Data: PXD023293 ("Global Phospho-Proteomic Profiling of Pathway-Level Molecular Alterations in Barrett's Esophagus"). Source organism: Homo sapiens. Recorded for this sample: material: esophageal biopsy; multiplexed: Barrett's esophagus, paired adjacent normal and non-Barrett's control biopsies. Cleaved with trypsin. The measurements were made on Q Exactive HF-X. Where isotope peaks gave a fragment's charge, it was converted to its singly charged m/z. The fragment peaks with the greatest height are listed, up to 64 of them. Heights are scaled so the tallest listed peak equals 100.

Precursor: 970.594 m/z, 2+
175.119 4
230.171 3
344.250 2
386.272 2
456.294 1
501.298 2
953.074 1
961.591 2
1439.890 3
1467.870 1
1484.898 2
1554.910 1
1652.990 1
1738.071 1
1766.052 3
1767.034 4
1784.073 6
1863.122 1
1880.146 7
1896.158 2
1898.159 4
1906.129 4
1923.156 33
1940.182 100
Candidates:
1) [TMT6plex]-RDNIQGITK[TMT6plex]PAIR | fairly confident
Mods: a TMT 6/10/11-plex tag on the N-terminus and a TMT 6/10/11-plex tag on K9
Chemical formula: C79[13C]8H152N24[15N]2O23
Intensity explained: 65%
Bonds covered: 5 of 12
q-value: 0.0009
Protein match: Histone H4 (H4C1, P62805)
Location: 24-36
Measured neutral mass: 1939.173 Da
Annotation: y1+ = 175.119, y4+ = 456.294, y11+ = 1439.890, y12+ = 1554.910, b1+ = 386.272, b2+ = 501.298, b9+ = 1484.898, b11+ = 1652.990, b9-NH3+ = 1467.870, prec-H2O++ = 961.591, prec+ = 1940.182, intact tag = 230.171